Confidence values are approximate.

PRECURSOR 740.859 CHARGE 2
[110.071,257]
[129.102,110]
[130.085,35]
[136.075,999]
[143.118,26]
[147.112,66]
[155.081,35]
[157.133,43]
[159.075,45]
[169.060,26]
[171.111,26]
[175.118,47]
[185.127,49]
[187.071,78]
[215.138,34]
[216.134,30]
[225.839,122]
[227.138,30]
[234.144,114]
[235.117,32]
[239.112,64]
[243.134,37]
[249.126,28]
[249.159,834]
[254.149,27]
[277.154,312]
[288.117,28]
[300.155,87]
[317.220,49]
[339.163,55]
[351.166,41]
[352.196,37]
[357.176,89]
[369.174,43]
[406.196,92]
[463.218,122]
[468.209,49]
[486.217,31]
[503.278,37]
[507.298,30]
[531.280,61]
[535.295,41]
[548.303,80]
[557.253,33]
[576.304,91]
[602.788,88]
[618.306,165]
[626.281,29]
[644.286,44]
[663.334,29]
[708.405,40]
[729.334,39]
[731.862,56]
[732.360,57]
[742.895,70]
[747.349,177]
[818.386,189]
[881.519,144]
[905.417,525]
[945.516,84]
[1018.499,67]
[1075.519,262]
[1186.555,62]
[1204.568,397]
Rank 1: YIEGLSAESN(-17.03)SISK
Confidence in the match: moderate
Alternative assignments: none in contention
Identified fragments: 147.112 y1 | 234.144 y2 | 531.280 y5 | 618.306 y6 | 747.349 y7 | 818.386 y8 | 905.417 y9 | 1018.499 y10 | 1075.519 y11 | 1204.568 y12 | 602.788 y12^2 | 277.154 b2 | 406.196 b3 | 463.218 b4 | 576.304 b5 | 663.334 b6 | 129.102 y1-H2O | 130.085 y1-NH3 | 216.134 y2-H2O | 729.334 y7-H2O | 1186.555 y12-H2O | 249.159 a2 | 548.303 a5 | 731.862 prec-H2O^2 | 143.118 internal GL-CO | 159.075 internal SA | 169.060 internal EG-H2O | 171.111 internal GL | 187.071 internal EG | 215.138 internal IE-CO | 243.134 internal IE | 288.117 internal SAE | 300.155 internal IEG | 136.075 imm. Y | 732.360 prec-H2O^2+i

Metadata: In terms of species, the sample is from Homo sapiens. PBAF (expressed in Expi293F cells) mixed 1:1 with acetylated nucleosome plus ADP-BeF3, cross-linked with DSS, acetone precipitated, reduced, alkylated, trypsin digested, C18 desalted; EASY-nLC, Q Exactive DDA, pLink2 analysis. Sample details: strain: Expi293F; material: purified recombinant PBAF complex bound to acetylated nucleosome; treatment: DSS cross-linking with ADP-BeF3. The proteins underwent trypsin digestion. The spectra come from Q Exactive, and fragmentation was by HCD.